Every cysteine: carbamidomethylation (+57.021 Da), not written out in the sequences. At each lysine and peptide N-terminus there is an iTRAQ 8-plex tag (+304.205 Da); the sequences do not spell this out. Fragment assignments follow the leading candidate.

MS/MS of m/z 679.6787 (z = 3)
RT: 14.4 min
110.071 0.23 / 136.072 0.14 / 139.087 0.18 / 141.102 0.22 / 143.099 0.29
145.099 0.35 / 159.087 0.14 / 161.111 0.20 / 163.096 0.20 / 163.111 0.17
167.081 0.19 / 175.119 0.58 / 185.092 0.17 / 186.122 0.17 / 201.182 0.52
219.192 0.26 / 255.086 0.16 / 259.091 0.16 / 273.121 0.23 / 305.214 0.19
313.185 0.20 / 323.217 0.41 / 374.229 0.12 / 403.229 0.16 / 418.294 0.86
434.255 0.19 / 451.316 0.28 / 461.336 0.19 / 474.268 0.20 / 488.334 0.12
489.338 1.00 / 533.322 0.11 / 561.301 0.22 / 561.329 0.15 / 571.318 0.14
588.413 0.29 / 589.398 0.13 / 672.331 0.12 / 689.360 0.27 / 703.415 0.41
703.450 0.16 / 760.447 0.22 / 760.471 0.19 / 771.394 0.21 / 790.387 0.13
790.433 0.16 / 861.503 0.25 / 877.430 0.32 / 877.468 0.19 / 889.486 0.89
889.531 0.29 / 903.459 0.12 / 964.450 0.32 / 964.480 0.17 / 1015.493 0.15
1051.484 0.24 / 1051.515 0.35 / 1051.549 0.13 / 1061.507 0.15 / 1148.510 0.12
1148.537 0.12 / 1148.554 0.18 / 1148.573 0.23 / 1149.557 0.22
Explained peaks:
- 175.119: y1
- 273.121: y2-NH3
- 305.214: whole tag
- 403.229: y3
- 418.294: b1
- 461.336: a2
- 474.268: y4
- 489.338: b2
- 561.301: y5
- 588.413: b3
- 672.331: y6-NH3
- 689.360: y6
- 760.447: b5
- 861.503: a6
- 877.430: y8
- 889.486: b6
- 964.480: y9
- 1051.515: y10
- 1148.554: y11
- 1149.557: y11 isotope
Best candidate: LAVDGEPSSSTQSALDR (confidence 99%)
Calculated mass: 2036.0329 Da
Mass error: -9.1 ppm
Intensity explained: 44%
Bonds covered: 13 of 16
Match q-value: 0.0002
Observed mass: 2036.014 Da
Residues whose order the peaks leave open: D4-G5, S10-T11, L15-D16

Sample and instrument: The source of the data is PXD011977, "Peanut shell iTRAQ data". The sample material stems from Arachis hypogaea. Sample conditions: run type: fraction series; material: shell; extract: high-pH reversed-phase peptide fraction; itraq channels: mixed treatment conditions. Proteolytic enzyme: trypsin. Instrument = TripleTOF 5600.